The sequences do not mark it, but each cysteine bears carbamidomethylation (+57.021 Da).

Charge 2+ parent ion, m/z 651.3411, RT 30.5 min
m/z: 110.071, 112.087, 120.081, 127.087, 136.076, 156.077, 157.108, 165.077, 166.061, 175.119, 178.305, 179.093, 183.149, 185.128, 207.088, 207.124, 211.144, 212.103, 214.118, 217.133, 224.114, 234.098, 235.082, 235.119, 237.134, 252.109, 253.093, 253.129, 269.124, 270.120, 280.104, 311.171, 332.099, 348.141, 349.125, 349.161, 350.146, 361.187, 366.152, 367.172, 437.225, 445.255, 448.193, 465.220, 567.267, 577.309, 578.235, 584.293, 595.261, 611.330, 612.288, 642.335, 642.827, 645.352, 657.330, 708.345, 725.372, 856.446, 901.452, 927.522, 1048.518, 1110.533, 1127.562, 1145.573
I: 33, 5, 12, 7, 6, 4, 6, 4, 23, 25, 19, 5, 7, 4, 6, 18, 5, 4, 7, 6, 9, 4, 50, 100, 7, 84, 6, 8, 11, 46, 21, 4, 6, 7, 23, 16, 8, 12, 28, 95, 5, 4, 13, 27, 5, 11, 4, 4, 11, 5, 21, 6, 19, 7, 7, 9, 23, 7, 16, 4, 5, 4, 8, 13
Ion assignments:
Imm-R-17 112.087
Imm-F 120.081
y1-18 157.108
y1 175.119
b2-17 237.134
parent-18^2 642.335
parent-17^2 642.827
b5 645.352
y6 657.330
b6-17 725.372
b7 856.446
y8 901.452
y9 1048.518
b10-17 1110.533
b10 1127.562
y10 1145.573
Best hit: RPFPFPNVGDR [very high, 99%]
Molecular formula: C60H88N18O15 | Precursor error: -0.0 ppm | Share of listed intensity explained: 17% | Cleavages seen: 6 of 10 | Source protein: Collagen IV NC1 domain-containing protein (O3P69_006572, A0AAW0U336) | Taxon: Scylla paramamosain | Observed mass: 1300.668 Da

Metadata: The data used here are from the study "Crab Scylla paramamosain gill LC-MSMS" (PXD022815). The sample was sourced from Scylla paramamosain. The proteins were cleaved with trypsin. Mass spectrometer: Orbitrap Fusion Lumos. Fragmentation method: HCD.